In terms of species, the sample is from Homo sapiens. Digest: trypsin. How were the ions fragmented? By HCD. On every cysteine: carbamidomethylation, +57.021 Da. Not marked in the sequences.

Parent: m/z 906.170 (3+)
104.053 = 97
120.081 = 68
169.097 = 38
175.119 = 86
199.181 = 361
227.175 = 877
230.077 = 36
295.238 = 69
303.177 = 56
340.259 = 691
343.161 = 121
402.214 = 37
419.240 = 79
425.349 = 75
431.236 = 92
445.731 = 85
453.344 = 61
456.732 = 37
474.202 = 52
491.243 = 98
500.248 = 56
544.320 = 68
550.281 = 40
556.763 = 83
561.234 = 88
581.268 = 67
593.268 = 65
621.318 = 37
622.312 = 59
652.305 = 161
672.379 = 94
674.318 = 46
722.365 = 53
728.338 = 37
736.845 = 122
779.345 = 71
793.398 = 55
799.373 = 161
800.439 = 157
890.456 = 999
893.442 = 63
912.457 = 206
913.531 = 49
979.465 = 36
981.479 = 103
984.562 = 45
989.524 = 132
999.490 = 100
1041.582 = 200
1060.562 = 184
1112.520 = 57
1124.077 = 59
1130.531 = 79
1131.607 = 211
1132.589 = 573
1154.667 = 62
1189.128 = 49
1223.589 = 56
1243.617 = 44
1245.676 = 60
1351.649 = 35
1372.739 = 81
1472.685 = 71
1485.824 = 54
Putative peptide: ILLIPVDGSHWLSMLGAIQQLQQR
Confidence in the match: confident
Share of listed intensity explained: 49%
Protein: UDP-glucuronosyltransferase 1A1 (UGT1A1, P22309)
Neutral mass: 2715.488 Da
Order taken from the database: P5-W11, S13-M14
Explained peaks:
104.053 = 97 (imm M)
120.081 = 68 (?)
169.097 = 38 (?)
175.119 = 86 (y1)
199.181 = 361 (a2)
227.175 = 877 (b2)
230.077 = 36 (?)
295.238 = 69 (?)
303.177 = 56 (y2)
340.259 = 691 (b3)
343.161 = 121 (?)
402.214 = 37 (?)
419.240 = 79 (?)
425.349 = 75 (a4)
431.236 = 92 (y3)
445.731 = 85 (?)
453.344 = 61 (b4)
456.732 = 37 (?)
474.202 = 52 (?)
491.243 = 98 (?)
500.248 = 56 (?)
544.320 = 68 (y4)
550.281 = 40 (?)
556.763 = 83 (?)
561.234 = 88 (?)
581.268 = 67 (?)
593.268 = 65 (int. PVDGSH)
621.318 = 37 (?)
622.312 = 59 (?)
652.305 = 161 (?)
672.379 = 94 (y5)
674.318 = 46 (?)
722.365 = 53 (?)
728.338 = 37 (?)
736.845 = 122 (?)
779.345 = 71 (?)
793.398 = 55 (?)
799.373 = 161 (?)
800.439 = 157 (y6)
890.456 = 999 (?)
893.442 = 63 (?)
912.457 = 206 (?)
913.531 = 49 (y7)
979.465 = 36 (?)
981.479 = 103 (?)
984.562 = 45 (y8)
989.524 = 132 (?)
999.490 = 100 (?)
1041.582 = 200 (y9)
1060.562 = 184 (?)
1112.520 = 57 (?)
1124.077 = 59 (y20-NH3(2+))
1130.531 = 79 (?)
1131.607 = 211 (?)
1132.589 = 573 (y20(2+))
1154.667 = 62 (y10)
1189.128 = 49 (y21(2+))
1223.589 = 56 (?)
1243.617 = 44 (?)
1245.676 = 60 (y22(2+))
1351.649 = 35 (?)
1372.739 = 81 (y12)
1472.685 = 71 (?)
1485.824 = 54 (y13)